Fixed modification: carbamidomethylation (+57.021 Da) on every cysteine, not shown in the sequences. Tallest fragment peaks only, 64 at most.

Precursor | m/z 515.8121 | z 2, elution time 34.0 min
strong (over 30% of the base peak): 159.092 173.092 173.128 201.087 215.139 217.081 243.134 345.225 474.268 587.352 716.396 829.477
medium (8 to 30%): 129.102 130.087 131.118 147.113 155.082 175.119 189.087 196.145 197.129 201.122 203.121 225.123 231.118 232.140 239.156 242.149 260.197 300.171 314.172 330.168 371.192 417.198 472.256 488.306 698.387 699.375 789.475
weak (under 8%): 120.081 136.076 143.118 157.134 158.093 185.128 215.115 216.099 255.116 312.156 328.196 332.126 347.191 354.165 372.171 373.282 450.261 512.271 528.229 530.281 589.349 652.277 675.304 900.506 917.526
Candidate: IQSTLDILK
Probability: 0.90
Mods: none; Calculated monoisotopic mass: 1029.6070 Da; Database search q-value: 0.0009; Source protein: Centrosomal protein of 290 kDa (CEP290, O15078); Taxon: Homo sapiens; Order not shown by the fragments: S3-L5
Ion assignments:
mz,ion
129.102,y1-H2O
130.087,y1-NH3
147.113,y1
225.123,b2-NH3
242.149,b2
260.197,y2
312.156,b3-NH3
373.282,y3
450.261,y8-H2O^2
488.306,y4
789.475,y7
900.506,y8-NH3
917.526,y8

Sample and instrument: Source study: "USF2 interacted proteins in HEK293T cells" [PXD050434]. Species of origin: Homo sapiens. Experimental condition: strain: HEK293T; material: cells; genotype: overexpression of GFP-USF2; treatment: GFP-Trap pull-down (bait GFP-USF2); extract: GFP-Trap eluate. Proteins were proteolysed with trypsin. Fragmentation by HCD; spectra measured on Orbitrap Exploris 240.